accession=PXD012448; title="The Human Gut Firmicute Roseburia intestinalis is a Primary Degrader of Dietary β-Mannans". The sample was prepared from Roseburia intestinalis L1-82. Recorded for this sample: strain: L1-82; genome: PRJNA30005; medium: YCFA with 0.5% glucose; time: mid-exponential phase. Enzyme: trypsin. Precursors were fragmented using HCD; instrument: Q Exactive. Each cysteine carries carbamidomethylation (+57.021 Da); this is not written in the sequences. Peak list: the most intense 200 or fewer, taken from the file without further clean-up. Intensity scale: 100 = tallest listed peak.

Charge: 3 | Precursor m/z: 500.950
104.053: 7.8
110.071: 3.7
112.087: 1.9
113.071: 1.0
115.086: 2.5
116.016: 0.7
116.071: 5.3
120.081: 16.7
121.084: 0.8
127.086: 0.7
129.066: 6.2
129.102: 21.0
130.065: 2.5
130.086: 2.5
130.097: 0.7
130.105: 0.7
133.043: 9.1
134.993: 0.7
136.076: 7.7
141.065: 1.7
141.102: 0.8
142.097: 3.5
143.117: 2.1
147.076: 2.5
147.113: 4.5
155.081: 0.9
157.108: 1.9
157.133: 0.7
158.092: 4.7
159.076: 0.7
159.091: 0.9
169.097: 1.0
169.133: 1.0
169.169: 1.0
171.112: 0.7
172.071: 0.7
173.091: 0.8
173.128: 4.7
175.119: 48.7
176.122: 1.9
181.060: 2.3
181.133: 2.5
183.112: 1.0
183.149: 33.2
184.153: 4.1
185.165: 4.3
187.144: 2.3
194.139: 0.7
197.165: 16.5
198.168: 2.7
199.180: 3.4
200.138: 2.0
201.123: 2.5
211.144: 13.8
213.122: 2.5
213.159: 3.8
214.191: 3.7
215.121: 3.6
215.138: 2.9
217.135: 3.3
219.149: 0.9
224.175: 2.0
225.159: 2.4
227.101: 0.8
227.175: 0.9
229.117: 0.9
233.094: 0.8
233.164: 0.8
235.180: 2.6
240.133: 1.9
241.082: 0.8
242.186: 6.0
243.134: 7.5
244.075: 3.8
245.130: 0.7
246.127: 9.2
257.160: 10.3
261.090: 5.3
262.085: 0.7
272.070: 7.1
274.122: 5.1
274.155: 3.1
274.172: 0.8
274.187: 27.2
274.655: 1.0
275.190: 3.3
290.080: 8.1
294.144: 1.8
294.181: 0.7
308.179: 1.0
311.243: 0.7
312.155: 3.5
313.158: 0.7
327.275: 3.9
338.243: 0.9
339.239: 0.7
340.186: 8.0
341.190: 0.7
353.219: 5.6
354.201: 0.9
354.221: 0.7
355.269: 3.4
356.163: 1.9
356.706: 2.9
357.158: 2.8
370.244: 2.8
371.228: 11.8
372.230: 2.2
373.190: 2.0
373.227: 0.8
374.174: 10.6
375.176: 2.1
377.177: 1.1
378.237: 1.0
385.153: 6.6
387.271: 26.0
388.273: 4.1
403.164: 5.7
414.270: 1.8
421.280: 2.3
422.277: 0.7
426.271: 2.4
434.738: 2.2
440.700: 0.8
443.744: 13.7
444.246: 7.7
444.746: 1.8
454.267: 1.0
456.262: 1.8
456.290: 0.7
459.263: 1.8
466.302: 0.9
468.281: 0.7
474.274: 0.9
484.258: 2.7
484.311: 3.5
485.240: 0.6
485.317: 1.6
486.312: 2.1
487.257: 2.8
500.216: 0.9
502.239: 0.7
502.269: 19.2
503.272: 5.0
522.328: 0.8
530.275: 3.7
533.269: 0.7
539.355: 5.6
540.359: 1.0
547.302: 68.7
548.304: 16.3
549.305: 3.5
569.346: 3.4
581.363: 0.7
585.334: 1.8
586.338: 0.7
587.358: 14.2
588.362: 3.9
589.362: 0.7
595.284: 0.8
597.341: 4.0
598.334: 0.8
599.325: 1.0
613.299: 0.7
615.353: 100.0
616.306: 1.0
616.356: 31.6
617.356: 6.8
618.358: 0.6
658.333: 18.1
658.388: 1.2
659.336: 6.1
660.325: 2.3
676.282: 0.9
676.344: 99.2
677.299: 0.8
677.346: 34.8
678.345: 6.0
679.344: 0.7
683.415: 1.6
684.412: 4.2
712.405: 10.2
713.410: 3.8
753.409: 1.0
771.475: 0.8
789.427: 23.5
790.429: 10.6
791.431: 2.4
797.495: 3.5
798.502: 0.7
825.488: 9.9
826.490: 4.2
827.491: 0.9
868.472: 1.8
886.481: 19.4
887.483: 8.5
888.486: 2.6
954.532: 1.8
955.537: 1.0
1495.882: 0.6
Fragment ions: 104.053 imm. M; 112.087 imm. R-17; 133.043 imm. C(cam); 157.108 y1-18; 158.092 y1-17; 175.119 y1; 176.122 y1 isotope; 183.149 internal-LP-28; 184.153 internal-LP-28 isotope; 185.165 internal-IV-28; 194.139 y3^2; 211.144 internal-LP; 213.159 internal-IV; 214.191 a2; 215.138 internal-LE-28; 217.135 internal-ML-28; 224.175 b2-18; 225.159 b2-17; 233.094 internal-EM-28; 242.186 b2; 243.134 internal-LE; 245.130 internal-ML; 246.127 internal-CI-28; 257.160 y2-17; 261.090 internal-EM; 262.085 internal-EC-28; 272.070 internal-EC-18; 274.122 internal-CI; 274.155 y4^2; 274.187 y2; 274.655 y4^2 isotope; 275.190 y2 isotope; 290.080 internal-EC; 308.179 b5^2; 340.186 internal-PIE; 341.190 internal-PIE isotope; 353.219 b3-18; 354.201 b3-17; 354.221 b3-18 isotope; 356.163 internal-LEM-18; 356.706 b6^2; 370.244 y3-17; 371.228 b3; 372.230 b3 isotope; 373.190 internal-CIV; 374.174 internal-LEM; 375.176 internal-LEM isotope; 385.153 internal-IEC-18; 387.271 y3; 388.273 y3 isotope; 403.164 internal-IEC; 434.738 y7-18^2; 443.744 y7^2; 444.246 y7^2 isotope; 444.746 y7^2 2nd isotope; 484.258 b4-18; 485.240 b4-17; 487.257 internal-LEML; 500.216 internal-PIEC; 530.275 y4-17; 547.302 y4; 548.304 y4 isotope; 549.305 y4 2nd isotope; 587.358 a5; 588.362 a5 isotope; 589.362 a5 2nd isotope; 597.341 b5-18; 613.299 internal-PIECI; 615.353 b5; 616.356 b5 isotope; 617.356 b5 2nd isotope; 618.358 b5 3rd isotope; 658.333 y5-18; 659.336 y5-18 isotope; 676.344 y5; 677.346 y5 isotope; 678.345 y5 2nd isotope; 679.344 y5 3rd isotope; 684.412 a6; 712.405 b6; 713.410 b6 isotope; 789.427 y6; 790.429 y6 isotope; 791.431 y6 2nd isotope; 797.495 a7; 798.502 a7 isotope; 825.488 b7; 826.490 b7 isotope; 827.491 b7 2nd isotope; 868.472 y7-18; 886.481 y7; 887.483 y7 isotope; 888.486 y7 2nd isotope; 954.532 b8; 955.537 b8 isotope
Top candidate: KLEMLPIECIVR
Confidence: 99%
Modified residues: only the fixed ones
Backbone bonds with an ion: 9 of 11
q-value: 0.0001
Protein: Phosphoribosylaminoimidazole-succinocarboxamide synthase (purC, C7GDM8)